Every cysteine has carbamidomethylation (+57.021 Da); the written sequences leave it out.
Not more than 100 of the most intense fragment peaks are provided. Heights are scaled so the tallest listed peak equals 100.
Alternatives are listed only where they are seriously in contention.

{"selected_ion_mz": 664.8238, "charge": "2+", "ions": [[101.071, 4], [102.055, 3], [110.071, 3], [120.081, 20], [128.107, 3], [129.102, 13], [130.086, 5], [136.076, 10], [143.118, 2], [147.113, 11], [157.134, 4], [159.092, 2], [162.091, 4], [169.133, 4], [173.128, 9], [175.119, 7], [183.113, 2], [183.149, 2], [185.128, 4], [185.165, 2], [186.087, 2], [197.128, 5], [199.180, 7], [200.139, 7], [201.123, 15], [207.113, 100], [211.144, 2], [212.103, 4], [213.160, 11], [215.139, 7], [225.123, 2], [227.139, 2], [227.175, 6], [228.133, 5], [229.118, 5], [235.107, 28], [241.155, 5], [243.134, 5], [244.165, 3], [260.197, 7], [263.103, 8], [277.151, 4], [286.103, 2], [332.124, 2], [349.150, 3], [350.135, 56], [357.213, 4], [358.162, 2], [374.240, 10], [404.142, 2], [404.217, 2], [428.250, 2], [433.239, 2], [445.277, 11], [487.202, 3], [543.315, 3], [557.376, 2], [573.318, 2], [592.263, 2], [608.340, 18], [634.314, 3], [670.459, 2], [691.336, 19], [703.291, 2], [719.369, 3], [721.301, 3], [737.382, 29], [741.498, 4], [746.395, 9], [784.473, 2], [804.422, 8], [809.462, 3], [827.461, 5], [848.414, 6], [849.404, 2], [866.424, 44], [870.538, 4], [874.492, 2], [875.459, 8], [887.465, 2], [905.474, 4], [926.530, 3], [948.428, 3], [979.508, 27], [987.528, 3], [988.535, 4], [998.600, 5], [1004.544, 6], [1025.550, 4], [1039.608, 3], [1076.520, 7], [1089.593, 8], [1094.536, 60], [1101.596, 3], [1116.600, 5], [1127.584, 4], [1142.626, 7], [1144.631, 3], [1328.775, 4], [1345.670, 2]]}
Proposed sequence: SFDLEEYANLK (near certain, 99%)
Molecular formula: C60H89N13O21
Monoisotopic mass: 1327.6296 Da
Intensity explained: 68%
Bonds covered: 9 of 10
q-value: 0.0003
Peaks accounted for: a2 at 207.113, y9 at 1094.536, b3 at 350.135, y7 at 866.424, y6 at 737.382, b2 at 235.107, y8 at 979.508, imm F at 120.081, y5 at 608.340, int DL-CO at 201.123, y1-H2O at 129.102, y1 at 147.113, y4 at 445.277, imm Y at 136.076, y3 at 374.240, int FD at 263.103, int NL-CO at 200.139, int LE-CO at 215.139, y2 at 260.197, y9-H2O at 1076.520, y7-H2O at 848.414, int DL at 229.118, y1-NH3 at 130.086, int NL at 228.133, int LE at 243.134, y3-NH3 at 357.213, y6-H2O at 719.369, imm E at 102.055, b6 at 721.301, int YAN at 349.150, int DLEE at 487.202, int DLE at 358.162, y7-NH3 at 849.404, b6-H2O at 703.291, int AN at 186.087, b3-H2O at 332.124, b5 at 592.263, int LE-H2O at 225.123, y4-NH3 at 428.250

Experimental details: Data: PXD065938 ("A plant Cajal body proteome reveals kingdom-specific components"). The sample was taken from Nicotiana benthamiana. The sample: material: leaf nuclear fractions and isolated Cajal bodies; extract: fluorescence-activated sorted nuclei and particles, crosslink reversed; method: label-free, Orbitrap Exploris 480, top20 HCD; pooled peak list. Enzyme used for proteolysis: trypsin. Processing: isotope clusters collapsed and converted to charge 1; other peaks left as measured.